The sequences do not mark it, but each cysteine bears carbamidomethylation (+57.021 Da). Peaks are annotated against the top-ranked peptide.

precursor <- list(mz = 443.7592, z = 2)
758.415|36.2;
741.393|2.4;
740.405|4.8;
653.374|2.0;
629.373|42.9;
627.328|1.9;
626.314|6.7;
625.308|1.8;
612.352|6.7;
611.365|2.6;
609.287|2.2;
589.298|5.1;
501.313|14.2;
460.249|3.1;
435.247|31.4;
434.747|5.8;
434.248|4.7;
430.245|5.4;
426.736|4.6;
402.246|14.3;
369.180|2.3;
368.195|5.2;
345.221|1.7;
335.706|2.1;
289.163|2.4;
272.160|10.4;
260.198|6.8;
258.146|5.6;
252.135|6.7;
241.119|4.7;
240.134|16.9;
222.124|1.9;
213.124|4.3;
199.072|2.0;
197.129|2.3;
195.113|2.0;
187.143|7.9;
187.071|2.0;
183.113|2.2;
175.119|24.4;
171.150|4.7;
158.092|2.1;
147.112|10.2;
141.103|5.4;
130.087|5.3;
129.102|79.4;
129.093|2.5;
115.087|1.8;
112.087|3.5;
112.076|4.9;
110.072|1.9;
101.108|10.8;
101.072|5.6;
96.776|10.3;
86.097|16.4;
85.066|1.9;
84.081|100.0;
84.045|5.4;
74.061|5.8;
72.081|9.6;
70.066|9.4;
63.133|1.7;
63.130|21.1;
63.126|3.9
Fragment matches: 72.081: imm(V), 84.045: imm(E-H2O), 84.081: imm(K-NH3), 86.097: imm(L/I), 101.072: imm(Q), 101.108: a1, 112.087: imm(R-NH3), 158.092: y1-NH3, 175.119: y1, 240.134: b2-H2O, 241.119: b2-NH3, 258.146: b2, 289.163: y2, 368.195: b3-H2O, 369.180: b3-NH3, 402.246: y3, 435.247: parent-NH3(2+), 501.313: y4, 612.352: y5-NH3, 629.373: y5, 740.405: y6-H2O, 741.393: y6-NH3, 758.415: y6
Ranked matches: {"KEQVLNR": "confident, 99%"}
Modifications: none; Calculated monoisotopic mass: 885.5032 Da; Precursor mass error: +0.7 ppm; Bond coverage: 6 of 6; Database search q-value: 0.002; Measured neutral mass: 885.504 Da; Termini: one end was not made by the enzyme

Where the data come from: Conditions of this sample: organism: Synechococcus; treatment: cyanophage infection. Protease for the digest: trypsin. Acquired on Q Exactive with HCD.